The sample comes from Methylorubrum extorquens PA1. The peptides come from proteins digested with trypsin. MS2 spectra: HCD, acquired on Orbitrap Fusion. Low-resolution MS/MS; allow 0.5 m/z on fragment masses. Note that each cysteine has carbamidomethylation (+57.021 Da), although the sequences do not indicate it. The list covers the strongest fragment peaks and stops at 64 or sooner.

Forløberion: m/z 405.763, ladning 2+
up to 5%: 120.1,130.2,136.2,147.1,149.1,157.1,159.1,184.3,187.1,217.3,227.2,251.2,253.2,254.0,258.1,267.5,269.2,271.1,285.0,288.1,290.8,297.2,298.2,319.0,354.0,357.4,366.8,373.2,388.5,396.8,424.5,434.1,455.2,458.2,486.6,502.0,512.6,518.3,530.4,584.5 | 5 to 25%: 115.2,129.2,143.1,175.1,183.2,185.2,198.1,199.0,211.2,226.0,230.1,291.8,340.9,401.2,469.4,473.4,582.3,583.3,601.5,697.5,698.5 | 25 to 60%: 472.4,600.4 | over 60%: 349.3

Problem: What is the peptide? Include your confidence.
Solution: LPQALIR
How sure: secure

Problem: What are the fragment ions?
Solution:
- y1-H2O+, 157.1
- y1+, 175.1
- a2+, 183.2
- b2+, 211.2
- y6++, 349.3
- y3+, 401.2
- y4+, 472.4
- y4+ iso1, 473.4
- y5-NH3+, 583.3
- y5-NH3+ iso1, 584.5
- y5+, 600.4
- y5+ iso1, 601.5
- y6+, 697.5
- y6+ iso1, 698.5

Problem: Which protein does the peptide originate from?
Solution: Septum site-determining protein MinD (minD, A0A1S1P9K6), residues 70 to 76.

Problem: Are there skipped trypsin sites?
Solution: No missed cleavages.

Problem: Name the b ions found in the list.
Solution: b2.

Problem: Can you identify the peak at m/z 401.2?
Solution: Ion: y3+. m/z: 401.2. Corresponds to the last 3 residues (LIR), charge 1+.